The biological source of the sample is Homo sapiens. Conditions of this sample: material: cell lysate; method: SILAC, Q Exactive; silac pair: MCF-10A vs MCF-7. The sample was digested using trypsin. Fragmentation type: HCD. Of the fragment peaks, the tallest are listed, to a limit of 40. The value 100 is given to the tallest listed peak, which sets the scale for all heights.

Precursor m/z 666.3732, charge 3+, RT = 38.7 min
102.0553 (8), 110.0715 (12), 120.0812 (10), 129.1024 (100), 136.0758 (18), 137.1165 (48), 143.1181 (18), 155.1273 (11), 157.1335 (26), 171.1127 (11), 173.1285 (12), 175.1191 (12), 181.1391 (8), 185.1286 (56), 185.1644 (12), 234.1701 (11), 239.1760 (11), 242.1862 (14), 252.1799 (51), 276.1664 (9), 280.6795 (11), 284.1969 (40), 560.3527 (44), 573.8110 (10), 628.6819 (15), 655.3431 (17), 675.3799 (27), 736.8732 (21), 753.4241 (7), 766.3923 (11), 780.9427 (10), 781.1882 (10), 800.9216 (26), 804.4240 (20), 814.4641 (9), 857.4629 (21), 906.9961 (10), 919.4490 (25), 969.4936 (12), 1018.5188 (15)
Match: LAVLKYYKVDEN[Deamidated]GKISR
Confidence in the match: 0.99
Other candidates: none
Mods: deamidation on N12
Precursor error: -0.8 ppm
Backbone bonds with an ion: 13 of 16
Taxon: Homo sapiens
Ion assignments: 175.1191 is y1; 560.3527 is y5; 280.6795 is y5^2; 675.3799 is y6; 804.4240 is y7; 919.4490 is y8; 1018.5188 is y9; 573.8110 is y10^2; 655.3431 is y11^2; 736.8732 is y12^2; 800.9216 is y13^2; 857.4629 is y14^2; 906.9961 is y15^2; 628.6819 is y16^3; 185.1286 is b2; 284.1969 is b3; 157.1335 is a2; 143.1181 is internal AV-CO; 171.1127 is internal AV; 242.1862 is internal LK; 102.0553 is Imm-E; 136.0758 is Imm-Y